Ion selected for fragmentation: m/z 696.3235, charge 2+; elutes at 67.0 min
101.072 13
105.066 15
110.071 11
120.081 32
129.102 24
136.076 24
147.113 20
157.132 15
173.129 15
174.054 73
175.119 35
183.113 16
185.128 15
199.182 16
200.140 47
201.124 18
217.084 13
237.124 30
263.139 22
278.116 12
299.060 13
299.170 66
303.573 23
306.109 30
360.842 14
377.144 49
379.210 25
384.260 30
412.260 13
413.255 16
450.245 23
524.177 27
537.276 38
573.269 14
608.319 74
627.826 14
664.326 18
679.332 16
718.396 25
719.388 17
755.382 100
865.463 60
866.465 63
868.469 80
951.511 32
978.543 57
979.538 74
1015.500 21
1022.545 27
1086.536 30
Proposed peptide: SW(diox)AM(ox)LFASAGFR 90%
Mods: dioxidation on W2 and oxidation on M4
Theoretical neutral mass: 1390.6340 Da
Backbone bonds with an ion: 9 of 11
Neutral mass: 1390.632 Da
Residues whose order the peaks leave open: S1-W2, G10-F11
What each peak is:
755.382	y7
868.469	y8
608.319	y6
377.144	b3
537.276	y5
175.119	y1
120.081	imm. F
1086.536	y10
306.109	b2
1022.545	y10-64
524.177	b4
379.210	y3
450.245	y4
1015.500	y9
664.326	precursor-64^2
573.269	b5-64
278.116	a2

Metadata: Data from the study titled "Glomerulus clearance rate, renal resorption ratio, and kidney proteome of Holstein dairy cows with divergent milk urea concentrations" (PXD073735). Source organism: Bos taurus. The sample: strain: German Holstein; material: kidney cortex and medulla; medium: total mixed ration, 15% crude protein. The proteins had been digested by trypsin. Instrument | Q Exactive HF.